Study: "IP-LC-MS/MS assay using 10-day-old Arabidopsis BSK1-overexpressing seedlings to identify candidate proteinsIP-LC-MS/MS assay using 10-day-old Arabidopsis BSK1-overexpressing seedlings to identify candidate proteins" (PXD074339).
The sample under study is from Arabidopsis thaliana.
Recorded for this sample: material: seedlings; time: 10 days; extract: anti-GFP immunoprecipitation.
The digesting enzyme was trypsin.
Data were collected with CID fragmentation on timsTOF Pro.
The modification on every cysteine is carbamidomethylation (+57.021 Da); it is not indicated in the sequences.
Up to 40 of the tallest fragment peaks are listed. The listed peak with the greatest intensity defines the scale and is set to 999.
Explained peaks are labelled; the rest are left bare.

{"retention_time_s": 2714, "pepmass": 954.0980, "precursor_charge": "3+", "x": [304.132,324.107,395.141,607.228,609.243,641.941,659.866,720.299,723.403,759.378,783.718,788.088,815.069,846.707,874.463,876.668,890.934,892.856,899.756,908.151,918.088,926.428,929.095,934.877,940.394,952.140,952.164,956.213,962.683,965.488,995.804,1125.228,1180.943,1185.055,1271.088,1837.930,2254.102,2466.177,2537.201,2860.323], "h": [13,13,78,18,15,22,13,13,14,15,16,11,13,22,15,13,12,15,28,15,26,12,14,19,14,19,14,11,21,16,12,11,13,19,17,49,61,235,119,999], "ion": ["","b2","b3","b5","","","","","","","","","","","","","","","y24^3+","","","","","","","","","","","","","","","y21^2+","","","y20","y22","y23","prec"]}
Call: YCAPDPEQDFSSGYDGKDVVVENLR (confidence 0.60)